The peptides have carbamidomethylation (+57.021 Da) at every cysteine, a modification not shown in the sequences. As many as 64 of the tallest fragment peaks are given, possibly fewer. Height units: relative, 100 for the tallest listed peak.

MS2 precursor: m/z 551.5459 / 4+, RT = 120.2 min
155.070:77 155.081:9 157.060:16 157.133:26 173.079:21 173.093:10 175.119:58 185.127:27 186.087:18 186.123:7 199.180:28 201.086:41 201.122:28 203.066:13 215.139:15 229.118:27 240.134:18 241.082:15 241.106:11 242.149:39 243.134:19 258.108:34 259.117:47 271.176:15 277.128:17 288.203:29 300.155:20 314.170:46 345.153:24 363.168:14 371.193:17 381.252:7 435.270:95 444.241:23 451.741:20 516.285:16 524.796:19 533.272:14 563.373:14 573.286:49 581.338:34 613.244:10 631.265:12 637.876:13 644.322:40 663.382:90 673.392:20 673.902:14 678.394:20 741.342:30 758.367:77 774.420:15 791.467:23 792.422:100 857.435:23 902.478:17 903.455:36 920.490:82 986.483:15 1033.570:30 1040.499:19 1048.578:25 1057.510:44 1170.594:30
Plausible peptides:
- KSDLEANVEALIQEIDFLR, probability 99%
Modifications: none | Chemical formula: C97H159N25O33 | Monoisotopic mass: 2202.1532 Da | Explained intensity: 71% | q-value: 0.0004 | Observed mass: 2202.154 Da | Stretches of unproven order: K1-L4, I15-D16
Peaks accounted for:
mz,ion
175.119,y1
288.203,y2
435.270,y3
663.382,y5
792.422,y6
920.490,y7
1033.570,y8
444.241,b4
573.286,b5
644.322,b6
758.367,b7
857.435,b8
986.483,b9
1057.510,b10
1170.594,b11
271.176,y2-17
533.272,y4-17
774.420,y6-18
902.478,y7-18
903.455,y7-17
451.741,y7-18^2+
741.342,b7-17
1040.499,b10-17
157.133,int AL-28
173.093,int EA-28
185.127,int AL
186.087,int AN
201.086,int EA
201.122,int DL-28
203.066,int SD
215.139,int LE-28
229.118,int DL
242.149,int IQ
243.134,int LE
258.108,int QE
300.155,int VEA
314.170,int LEA
371.193,int IQE

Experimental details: Sample from Homo sapiens. Proteins were cut into peptides with trypsin. Acquisition: HCD on Q Exactive.